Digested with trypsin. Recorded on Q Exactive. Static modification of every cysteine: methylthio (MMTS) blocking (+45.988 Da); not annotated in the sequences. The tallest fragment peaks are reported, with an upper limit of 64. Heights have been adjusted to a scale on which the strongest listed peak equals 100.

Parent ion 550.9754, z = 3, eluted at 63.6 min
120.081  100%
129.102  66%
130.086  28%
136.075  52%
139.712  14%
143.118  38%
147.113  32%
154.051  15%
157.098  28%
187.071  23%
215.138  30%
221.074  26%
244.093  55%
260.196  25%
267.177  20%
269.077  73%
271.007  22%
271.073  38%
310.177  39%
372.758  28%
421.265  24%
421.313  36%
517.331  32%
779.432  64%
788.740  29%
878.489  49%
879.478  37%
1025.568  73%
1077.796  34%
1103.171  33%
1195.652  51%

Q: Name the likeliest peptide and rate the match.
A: VGEGLGIFVFDKELK
Probability correct: 0.99

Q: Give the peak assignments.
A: {"120.08": "imm F", "1025.57": "y8", "129.10": "a2", "779.43": "y6", "244.09": "int GEG", "1195.65": "y10", "878.49": "y7", "147.11": "y1", "517.33": "y4", "130.09": "y1-NH3", "157.10": "b2", "260.20": "y2", "187.07": "int GE"}